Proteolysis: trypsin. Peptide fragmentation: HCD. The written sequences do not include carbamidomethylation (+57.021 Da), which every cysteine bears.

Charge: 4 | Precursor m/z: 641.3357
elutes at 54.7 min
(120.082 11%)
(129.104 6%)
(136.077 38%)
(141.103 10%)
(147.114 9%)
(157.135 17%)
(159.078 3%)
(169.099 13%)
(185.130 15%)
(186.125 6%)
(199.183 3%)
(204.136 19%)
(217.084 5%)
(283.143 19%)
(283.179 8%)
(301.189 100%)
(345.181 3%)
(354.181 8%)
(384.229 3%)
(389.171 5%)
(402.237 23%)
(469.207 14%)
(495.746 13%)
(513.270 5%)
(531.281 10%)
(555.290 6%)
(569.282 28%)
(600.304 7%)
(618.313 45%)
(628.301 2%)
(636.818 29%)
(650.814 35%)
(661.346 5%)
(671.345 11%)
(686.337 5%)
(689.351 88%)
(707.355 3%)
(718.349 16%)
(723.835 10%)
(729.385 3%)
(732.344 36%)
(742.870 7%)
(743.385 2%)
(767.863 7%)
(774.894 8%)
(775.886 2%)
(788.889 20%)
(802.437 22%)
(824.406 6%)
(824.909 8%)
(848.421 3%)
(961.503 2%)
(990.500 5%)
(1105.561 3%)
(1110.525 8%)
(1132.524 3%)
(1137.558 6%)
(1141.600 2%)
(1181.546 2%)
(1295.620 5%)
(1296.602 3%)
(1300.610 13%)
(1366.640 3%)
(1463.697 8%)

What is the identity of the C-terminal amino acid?
It is lysine (K).

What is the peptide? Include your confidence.
IAPANADFAFRFYYLIASETPGK
How sure: very high, 99%
Runners-up: none found

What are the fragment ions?
ion	m/z
y1	147.114
y2	204.136
y3	301.189
y4	402.237
y5	531.281
y6	618.313
y7	689.351
y7++	345.181
y8	802.437
y19++	1105.561
b2	185.130
b12++	661.346
b13++	742.870
b14++	824.406
y1-H2O	129.104
y2-H2O	186.125
y3-H2O	283.179
y4-H2O	384.229
y5-H2O	513.270
y6-H2O	600.304
y7-H2O	671.345
a2	157.135
int. AP-CO	141.103
int. AS	159.078
int. AP	169.099
int. SE	217.084
int. PAN	283.143
int. APAN	354.181
int. ASET	389.171
int. PANAD	469.207
imm F	120.082
imm Y	136.077
b14++ isotope	824.909

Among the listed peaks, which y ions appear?
y1, y2, y3, y4, y5, y6, y7, y8 and y19.

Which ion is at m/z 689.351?
That peak, m/z 689.351, is y7: the last 7 residues (ASETPGK), charge 1+.

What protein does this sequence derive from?
Kallistatin (SERPINA4, P29622), residues 51 to 73.

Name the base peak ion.
Peak m/z 301.189 -> y3: the last 3 residues (PGK), charge 1+.